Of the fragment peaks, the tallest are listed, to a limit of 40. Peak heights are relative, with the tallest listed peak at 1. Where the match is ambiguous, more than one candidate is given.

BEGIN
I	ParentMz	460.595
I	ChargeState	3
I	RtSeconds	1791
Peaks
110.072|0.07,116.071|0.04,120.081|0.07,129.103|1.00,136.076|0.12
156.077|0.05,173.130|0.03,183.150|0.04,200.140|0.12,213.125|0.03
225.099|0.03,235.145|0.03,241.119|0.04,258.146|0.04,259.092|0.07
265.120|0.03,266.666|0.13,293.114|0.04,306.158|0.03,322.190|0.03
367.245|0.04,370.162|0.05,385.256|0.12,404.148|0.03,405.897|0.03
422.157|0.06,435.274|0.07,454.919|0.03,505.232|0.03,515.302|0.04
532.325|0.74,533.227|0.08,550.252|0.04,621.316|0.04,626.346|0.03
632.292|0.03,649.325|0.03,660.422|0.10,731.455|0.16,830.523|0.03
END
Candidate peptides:
#1 KEEYVAKPLRF 99%
PTMs: none
Elemental formula: C65H102N16O17
Calculated monoisotopic mass: 1378.7609 Da
Intensity explained: 59%
Cleavages seen: 8 of 10
Protein's organism: Hermetia illucens
Measured neutral mass: 1378.763 Da
Fragment annotation: 120.081 Imm-F; 136.076 Imm-Y; 200.140 internal-AK; 241.119 b2-NH3; 258.146 b2; 259.092 internal-EE; 265.120 internal-EY-CO; 266.666 y4 2+; 293.114 internal-EY; 322.190 y2; 367.245 internal-PLR; 370.162 b3-NH3; 404.148 internal-EEY-H2O; 422.157 internal-EEY; 435.274 y3; 454.919 prec-NH3 3+; 515.302 y4-NH3; 532.325 y4; 533.227 b4-NH3; 550.252 b4; 626.346 y10 2+; 632.292 b5-NH3; 649.325 b5; 660.422 y5; 731.455 y6; 830.523 y7

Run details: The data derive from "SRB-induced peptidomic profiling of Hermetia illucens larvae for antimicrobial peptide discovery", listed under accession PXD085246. The sample is from Hermetia illucens. Protease treatment was omitted before the peptides were measured. Run on Q Exactive HF-X, fragmented with HCD.